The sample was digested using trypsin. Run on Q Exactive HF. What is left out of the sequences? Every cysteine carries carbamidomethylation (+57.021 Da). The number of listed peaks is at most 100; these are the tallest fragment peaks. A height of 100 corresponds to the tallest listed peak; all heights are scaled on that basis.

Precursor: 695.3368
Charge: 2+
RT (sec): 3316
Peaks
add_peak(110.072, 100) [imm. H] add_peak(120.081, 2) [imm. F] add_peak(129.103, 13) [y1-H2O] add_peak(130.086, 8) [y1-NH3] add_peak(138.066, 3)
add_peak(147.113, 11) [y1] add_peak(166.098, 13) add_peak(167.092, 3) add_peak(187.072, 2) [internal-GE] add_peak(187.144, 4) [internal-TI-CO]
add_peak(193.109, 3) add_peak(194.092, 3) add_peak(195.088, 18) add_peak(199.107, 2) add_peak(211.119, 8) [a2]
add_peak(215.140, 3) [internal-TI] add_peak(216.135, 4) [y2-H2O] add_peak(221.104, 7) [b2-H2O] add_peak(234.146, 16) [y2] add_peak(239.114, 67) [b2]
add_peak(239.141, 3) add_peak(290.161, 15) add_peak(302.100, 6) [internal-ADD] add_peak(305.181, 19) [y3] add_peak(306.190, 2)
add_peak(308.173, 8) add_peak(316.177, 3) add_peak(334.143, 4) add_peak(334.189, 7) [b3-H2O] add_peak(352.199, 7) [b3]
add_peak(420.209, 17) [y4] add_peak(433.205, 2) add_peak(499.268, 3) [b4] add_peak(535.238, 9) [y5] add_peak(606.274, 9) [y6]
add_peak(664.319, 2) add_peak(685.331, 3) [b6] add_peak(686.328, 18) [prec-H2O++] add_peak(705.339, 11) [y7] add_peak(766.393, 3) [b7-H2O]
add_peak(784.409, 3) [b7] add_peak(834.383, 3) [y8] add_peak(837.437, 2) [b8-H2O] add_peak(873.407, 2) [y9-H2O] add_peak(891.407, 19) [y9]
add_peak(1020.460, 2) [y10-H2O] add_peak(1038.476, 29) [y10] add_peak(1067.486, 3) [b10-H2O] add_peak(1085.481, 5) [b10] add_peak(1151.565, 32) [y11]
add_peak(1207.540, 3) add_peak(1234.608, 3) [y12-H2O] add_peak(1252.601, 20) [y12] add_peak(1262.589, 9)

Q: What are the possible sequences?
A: HTIFGEVADDASK (prob. 99%)

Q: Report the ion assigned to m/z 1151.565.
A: That's y11 at m/z 1151.565, in other words the last 11 residues (IFGEVADDASK), charge 1+.

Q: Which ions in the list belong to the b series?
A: b2, b3, b4, b6, b7 and b10.

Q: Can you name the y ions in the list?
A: y1, y2, y3, y4, y5, y6, y7, y8, y9, y10, y11 and y12.